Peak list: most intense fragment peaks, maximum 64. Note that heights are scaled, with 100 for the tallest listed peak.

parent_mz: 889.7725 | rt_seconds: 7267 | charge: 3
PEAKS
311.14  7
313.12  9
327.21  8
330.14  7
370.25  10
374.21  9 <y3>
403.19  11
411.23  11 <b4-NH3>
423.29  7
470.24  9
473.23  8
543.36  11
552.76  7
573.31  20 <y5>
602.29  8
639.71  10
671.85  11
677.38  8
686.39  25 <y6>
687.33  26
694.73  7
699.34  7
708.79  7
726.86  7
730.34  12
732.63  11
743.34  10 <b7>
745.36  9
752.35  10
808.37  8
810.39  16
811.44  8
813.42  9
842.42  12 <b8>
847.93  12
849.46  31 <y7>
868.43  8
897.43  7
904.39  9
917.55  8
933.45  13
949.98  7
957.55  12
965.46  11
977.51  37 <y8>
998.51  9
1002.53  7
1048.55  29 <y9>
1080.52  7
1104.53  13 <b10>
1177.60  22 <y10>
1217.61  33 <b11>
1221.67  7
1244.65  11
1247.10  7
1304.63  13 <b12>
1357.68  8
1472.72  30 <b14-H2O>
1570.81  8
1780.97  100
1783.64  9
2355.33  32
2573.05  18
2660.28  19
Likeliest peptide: VLSQEGEVDFLSSVEAQYIQAQAR
Chance of being right: 99%
PTMs: none | Error: -8.7 ppm | Matched intensity: 33% | Cleavages seen: 12 of 23 | From protein: Protein FAM83A (FAM83A, Q86UY5) | Protein positions: 53-76 | Taxon: Homo sapiens

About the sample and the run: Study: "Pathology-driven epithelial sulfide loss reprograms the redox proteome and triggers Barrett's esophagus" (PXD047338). In terms of species, the sample is from Homo sapiens. Protease for the digest: trypsin. Mass spectrometer: timsTOF Pro 2.